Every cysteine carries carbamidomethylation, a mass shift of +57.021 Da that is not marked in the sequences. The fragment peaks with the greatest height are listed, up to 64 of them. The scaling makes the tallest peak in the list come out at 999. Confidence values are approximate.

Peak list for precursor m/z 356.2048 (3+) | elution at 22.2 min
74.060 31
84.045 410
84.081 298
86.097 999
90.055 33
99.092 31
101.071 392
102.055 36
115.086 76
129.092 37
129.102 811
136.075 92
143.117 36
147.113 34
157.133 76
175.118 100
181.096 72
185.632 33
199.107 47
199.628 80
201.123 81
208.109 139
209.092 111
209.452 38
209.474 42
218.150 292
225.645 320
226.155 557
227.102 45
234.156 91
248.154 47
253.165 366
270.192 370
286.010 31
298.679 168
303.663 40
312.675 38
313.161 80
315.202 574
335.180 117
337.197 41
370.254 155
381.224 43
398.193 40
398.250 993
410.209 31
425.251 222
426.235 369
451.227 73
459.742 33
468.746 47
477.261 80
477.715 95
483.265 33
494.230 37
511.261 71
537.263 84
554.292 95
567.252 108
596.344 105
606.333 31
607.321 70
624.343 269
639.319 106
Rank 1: LRQPEQPKA
ID confidence: confident
Modifications: none | Formula: C46H79N15O14 | Precursor mass error: -0.5 ppm | Observed mass: 1065.593 Da
Fragment assignments: {"imm. E-H2O": 84.05, "imm. K-NH3": 84.08, "imm. L/I": 86.10, "y1": 90.06, "imm. Q": 101.07, "imm. E": 102.06, "internal PE-CO": 199.11, "b3 2+": 199.63, "y2-NH3": 201.12, "internal PE-H2O": 209.09, "y2": 218.15, "internal PK": 226.16, "internal PE": 227.10, "b4 2+": 248.15, "b2-NH3": 253.17, "b2": 270.19, "b5 2+": 312.68, "y3": 315.20, "y6 2+": 335.18, "a3": 370.25, "b3-NH3": 381.22, "b3": 398.25, "y4-H2O": 425.25, "y4-NH3": 426.24, "y8-NH3 2+": 468.75, "y8 2+": 477.26, "internal RQPE": 511.26, "y5-H2O": 554.29, "b5-H2O": 606.33, "b5-NH3": 607.32, "b5": 624.34}

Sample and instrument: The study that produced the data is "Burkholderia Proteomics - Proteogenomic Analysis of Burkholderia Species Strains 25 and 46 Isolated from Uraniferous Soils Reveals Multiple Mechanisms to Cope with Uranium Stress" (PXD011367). Source species: Burkholderia sp. H5.7(2011). Sample details: strain: SRS-46; genome: SAMN08567954; material: cells; treatment: uranyl nitrate; dose: 1000 µM uranium; time: 1 day; medium: 4 M medium with 0.04% yeast extract. enzyme=trypsin. MS/MS acquired on Q Exactive.